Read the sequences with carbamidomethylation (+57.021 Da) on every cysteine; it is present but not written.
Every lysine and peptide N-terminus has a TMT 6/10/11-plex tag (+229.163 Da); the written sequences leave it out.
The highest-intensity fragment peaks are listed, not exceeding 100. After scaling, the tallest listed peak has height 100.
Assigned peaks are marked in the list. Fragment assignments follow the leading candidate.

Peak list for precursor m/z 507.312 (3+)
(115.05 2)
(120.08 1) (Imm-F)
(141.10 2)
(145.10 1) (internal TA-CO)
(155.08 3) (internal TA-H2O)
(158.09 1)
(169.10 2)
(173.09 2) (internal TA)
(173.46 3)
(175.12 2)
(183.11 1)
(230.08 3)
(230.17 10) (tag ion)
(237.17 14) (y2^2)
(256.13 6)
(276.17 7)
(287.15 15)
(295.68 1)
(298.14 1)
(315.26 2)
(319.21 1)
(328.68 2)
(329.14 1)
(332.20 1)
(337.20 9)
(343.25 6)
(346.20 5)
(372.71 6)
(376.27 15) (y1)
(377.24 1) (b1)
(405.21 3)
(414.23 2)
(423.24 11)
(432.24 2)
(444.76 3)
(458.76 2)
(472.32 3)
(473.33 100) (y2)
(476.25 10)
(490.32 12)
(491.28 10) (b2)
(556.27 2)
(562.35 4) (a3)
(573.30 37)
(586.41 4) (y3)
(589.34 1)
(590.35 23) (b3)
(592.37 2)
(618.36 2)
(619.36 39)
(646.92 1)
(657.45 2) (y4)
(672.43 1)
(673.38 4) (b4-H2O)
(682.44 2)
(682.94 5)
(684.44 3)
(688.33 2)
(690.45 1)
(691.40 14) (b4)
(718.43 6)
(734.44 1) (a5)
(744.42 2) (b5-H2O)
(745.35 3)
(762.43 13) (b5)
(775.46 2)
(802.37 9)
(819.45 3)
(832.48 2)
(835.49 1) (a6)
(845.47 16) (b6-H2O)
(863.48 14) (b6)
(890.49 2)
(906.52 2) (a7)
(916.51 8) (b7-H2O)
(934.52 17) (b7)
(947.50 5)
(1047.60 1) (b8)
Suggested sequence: FNVTATAIPK
Match confidence: confident
Chemical formula: C65[13C]8H120N14[15N]2O18
Matched intensity: 53%
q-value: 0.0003
Protein match: CDP-diacylglycerol--serine O-phosphatidyltransferase (CTHT_0048810, G0SB42)
Residues: 169-178
Taxon: Chaetomium thermophilum
Precursor neutral mass: 1518.914 Da
Stretches of unproven order: none
Probably co-isolated: LFEVGGDPAETR (3+, m/z 507.27): 175.12 -> y1, 276.17 -> y2, 405.21 -> y3, 476.25 -> y4, 490.32 -> b2, 573.30 -> y5, 619.36 -> b3, 688.33 -> y6, 718.43 -> b4, 745.35 -> y7, 775.46 -> b5, 802.37 -> y8, 832.48 -> b6, 947.50 -> b7

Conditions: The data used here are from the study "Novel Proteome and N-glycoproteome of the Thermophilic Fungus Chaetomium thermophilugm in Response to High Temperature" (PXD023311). This one is from Thermochaetoides thermophila. Experimental condition: strain: CGMCC 3.17990; material: mycelium; medium: CCM medium; time: 3 days growth; temperature: 30, 50 and 55 °C mixed in one TMT set; fraction: 8. Protease used: trypsin. Recorded with HCD fragmentation (instrument: Q Exactive Plus).